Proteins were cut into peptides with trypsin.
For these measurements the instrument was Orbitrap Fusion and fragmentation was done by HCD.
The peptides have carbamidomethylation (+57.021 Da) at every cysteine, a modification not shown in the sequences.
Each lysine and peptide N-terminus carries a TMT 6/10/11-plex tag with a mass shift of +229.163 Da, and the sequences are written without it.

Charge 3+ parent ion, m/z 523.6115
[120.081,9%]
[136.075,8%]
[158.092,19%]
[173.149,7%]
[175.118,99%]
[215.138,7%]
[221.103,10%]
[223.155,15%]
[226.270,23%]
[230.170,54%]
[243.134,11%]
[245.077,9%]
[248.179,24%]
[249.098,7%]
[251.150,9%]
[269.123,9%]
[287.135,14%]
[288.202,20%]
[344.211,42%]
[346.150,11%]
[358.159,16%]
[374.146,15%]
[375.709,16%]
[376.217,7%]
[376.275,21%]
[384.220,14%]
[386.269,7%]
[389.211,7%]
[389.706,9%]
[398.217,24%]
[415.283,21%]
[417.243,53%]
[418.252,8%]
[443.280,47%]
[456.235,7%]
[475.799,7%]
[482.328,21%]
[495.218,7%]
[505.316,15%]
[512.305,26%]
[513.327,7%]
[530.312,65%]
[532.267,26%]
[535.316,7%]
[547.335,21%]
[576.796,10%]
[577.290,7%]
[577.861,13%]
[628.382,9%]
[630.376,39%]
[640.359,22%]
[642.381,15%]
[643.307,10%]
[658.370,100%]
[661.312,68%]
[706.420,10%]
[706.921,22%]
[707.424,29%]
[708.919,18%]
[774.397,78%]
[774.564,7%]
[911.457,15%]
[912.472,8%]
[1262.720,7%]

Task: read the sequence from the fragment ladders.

For the precursor at m/z 523.6115 in charge state 3+, the neutral mass is 1567.813 Da.

y ladder, read from the C-terminal end, beginning with water plus a proton (19.018):
y1 175.118: +156.100 = R
y3 417.243: +242.125 = a gap that may be E + L/I (this step gives no order)
y4 532.267: +115.024 = D
y5 661.312: +129.045 = E
y6 774.397: +113.085 = L/I
y7 911.457: +137.060 = H
From the end of the y ladder to the whole peptide (MH+): 657.36 = unidentified residues

b series (read from the N-terminus; start 1.007, a proton):
b1 344.211: +343.204 = N with the terminal +229.16
b2 443.280: +99.069 = V
b3 530.312: +87.032 = S
b4 658.370: +128.058 = Q

From these steps alone: NVSQHLED[242.125]R. Leu and Ile weigh the same, so both are written L.

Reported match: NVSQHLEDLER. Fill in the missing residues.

- LE: calculated 242.127, observed 242.125
The whole peptide comes to 1567.816 Da, against 1567.813 measured.

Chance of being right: 99%
Peak annotations: 158.092: y1-NH3, 175.118: y1, 215.138: internal LE-CO, 223.155: internal HL-CO, 230.170: intact tag, 243.134: internal LE, 245.077: internal ED, 251.150: internal HL, 287.135: y2-NH3, 344.211: b1, 358.159: internal LED, 389.211: b5-H2O 2+, 389.706: b5-NH3 2+, 398.217: b5 2+, 415.283: a2, 417.243: y3, 443.280: b2, 456.235: y7 2+, 495.218: internal HLED, 512.305: b3-H2O, 530.312: b3, 532.267: y4, 576.796: b8 2+, 630.376: a4, 640.359: b4-H2O, 643.307: y5-H2O, 658.370: b4, 661.312: y5, 774.397: y6, 911.457: y7